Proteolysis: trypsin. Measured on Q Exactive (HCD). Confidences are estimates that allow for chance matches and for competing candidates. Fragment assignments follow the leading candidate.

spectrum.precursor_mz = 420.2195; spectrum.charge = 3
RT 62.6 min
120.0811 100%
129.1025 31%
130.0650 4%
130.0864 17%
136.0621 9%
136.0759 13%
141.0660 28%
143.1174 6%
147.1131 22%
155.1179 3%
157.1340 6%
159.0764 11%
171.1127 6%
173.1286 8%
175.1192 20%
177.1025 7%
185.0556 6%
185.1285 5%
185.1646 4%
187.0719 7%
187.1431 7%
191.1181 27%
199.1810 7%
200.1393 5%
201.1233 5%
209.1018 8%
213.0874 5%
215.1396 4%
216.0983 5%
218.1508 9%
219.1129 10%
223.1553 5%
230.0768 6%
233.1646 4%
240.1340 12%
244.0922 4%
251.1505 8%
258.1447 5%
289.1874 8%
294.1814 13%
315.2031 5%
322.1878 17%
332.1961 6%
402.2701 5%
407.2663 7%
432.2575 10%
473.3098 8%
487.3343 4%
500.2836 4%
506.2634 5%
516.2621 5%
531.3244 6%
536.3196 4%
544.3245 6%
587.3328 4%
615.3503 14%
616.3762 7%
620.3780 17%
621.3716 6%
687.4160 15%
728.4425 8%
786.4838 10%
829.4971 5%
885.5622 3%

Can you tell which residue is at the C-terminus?
Lysine, symbol K.

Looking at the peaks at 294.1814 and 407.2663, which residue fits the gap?
With a residue mass of 113.0841, leucine or isoleucine (L/I) matches the gap of 113.0849.

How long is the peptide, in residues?
Number of residues: 11.

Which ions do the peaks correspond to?
120.0811 -> imm. F, 129.1025 -> y1-H2O, 130.0864 -> y1-NH3, 147.1131 -> y1, 159.0764 -> a2, 187.0719 -> b2, 294.1814 -> y2, 322.1878 -> internal LAH, 407.2663 -> y3, 544.3245 -> y4, 728.4425 -> y6, 829.4971 -> y7

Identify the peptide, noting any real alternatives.
ADNETLAHLFK
Match probability: 0.99

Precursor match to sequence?
The theoretical value, m/z 420.2191, yields a relative error of +1.0 ppm.